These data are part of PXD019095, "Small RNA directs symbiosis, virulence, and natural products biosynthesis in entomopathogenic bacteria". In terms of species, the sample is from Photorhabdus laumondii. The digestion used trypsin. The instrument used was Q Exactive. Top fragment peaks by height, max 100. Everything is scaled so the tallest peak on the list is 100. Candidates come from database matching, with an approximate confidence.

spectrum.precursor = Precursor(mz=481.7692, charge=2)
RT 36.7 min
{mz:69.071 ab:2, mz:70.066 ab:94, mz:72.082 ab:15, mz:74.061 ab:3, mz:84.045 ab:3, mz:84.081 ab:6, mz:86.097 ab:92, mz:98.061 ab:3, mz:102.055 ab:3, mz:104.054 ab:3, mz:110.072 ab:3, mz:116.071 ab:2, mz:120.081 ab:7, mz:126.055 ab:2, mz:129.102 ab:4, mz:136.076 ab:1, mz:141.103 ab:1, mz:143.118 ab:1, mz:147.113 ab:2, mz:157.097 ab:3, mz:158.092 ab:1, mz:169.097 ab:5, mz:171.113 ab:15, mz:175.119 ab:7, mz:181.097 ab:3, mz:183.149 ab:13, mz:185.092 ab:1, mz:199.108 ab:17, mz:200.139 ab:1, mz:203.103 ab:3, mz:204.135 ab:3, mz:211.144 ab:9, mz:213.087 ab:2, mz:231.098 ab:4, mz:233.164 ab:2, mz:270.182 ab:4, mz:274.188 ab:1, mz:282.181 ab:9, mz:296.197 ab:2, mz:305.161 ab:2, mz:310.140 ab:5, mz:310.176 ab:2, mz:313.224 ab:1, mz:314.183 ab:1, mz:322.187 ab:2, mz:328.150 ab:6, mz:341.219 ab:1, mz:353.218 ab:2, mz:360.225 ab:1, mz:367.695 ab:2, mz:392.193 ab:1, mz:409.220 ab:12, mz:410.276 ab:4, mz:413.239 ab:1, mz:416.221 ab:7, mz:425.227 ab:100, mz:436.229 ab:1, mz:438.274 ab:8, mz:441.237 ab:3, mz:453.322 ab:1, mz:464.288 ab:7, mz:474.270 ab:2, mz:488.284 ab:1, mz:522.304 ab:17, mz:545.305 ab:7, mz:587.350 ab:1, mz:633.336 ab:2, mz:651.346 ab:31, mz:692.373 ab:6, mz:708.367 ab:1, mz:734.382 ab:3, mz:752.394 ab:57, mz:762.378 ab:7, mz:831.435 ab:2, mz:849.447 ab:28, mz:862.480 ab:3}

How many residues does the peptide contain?
Residues: 8.

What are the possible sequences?
- IPTEISFR	secure

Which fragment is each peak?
{"175.119": "y1", "322.187": "y2", "409.220": "y3", "522.304": "y4", "651.346": "y5", "752.394": "y6", "849.447": "y7", "425.227": "y7++", "211.144": "b2", "441.237": "b4", "158.092": "y1-NH3", "305.161": "y2-NH3", "392.193": "y3-NH3", "633.336": "y5-H2O", "734.382": "y6-H2O", "367.695": "y6-H2O++", "831.435": "y7-H2O", "416.221": "y7-H2O++", "183.149": "a2", "413.239": "a4", "171.113": "int(PT-CO)", "181.097": "int(PT-H2O)", "199.108": "int(PT)", "203.103": "int(TE-CO)", "213.087": "int(TE-H2O)", "231.098": "int(TE)", "310.140": "int(PTE-H2O)", "328.150": "int(PTE)", "70.066": "imm P", "74.061": "imm T", "84.045": "imm E-H2O", "86.097": "imm L/I", "102.055": "imm E", "120.081": "imm F"}
Probably mixed in: VGLFGGAGVGK/2 at m/z 481.28, with y1 147.113, b2 157.097, y2 204.135, b3 270.182, y4 360.225, b5 474.270, y6 488.284, y7 545.305, y8 692.373, y10 862.480